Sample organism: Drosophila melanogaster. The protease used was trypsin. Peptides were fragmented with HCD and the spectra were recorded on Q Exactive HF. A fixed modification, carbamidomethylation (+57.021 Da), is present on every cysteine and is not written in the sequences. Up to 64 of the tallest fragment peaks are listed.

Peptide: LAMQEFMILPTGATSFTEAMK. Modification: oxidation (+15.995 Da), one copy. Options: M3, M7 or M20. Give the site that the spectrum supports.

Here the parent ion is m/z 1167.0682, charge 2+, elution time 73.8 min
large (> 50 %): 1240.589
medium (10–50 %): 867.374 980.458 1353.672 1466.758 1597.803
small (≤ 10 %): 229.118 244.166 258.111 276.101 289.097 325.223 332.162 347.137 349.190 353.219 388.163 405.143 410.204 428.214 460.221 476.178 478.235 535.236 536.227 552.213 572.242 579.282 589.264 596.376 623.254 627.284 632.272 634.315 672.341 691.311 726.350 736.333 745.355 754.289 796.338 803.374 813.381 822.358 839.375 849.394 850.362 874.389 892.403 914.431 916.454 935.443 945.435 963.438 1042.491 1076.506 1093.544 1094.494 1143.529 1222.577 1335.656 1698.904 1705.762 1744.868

Ion(s) b5 at 589.264, y15 at 1597.803 and y16 at 1744.868: match for M3, no match for M7. Modification at M3 explains y12 at 1240.589, y13 at 1353.672 and y14 at 1466.758; modification at M20 does not. Modification site M3, peptide LAM(ox)QEFMILPTGATSFTEAMK.

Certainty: 0.99
Fragment assignments:
258.11 internal QE
276.10 internal M(ox)Q
332.16 b3
347.14 internal AM(ox)Q
349.19 y3
405.14 internal M(ox)QE
428.21 internal PTGAT
460.22 b4
476.18 internal AM(ox)QE
478.24 y4
552.21 internal M(ox)QEF
572.24 b5-NH3
579.28 y5
589.26 b5
726.35 y6
736.33 b6
803.37 b7-CH4SO
813.38 y7
839.38 a7
867.37 b7
914.43 y8
963.44 b8-NH3
980.46 b8
1042.49 y10
1076.51 b9-NH3
1093.54 b9
1143.53 y11
1222.58 y12-H2O
1240.59 y12
1335.66 y13-H2O
1353.67 y13
1466.76 y14
1597.80 y15
1744.87 y16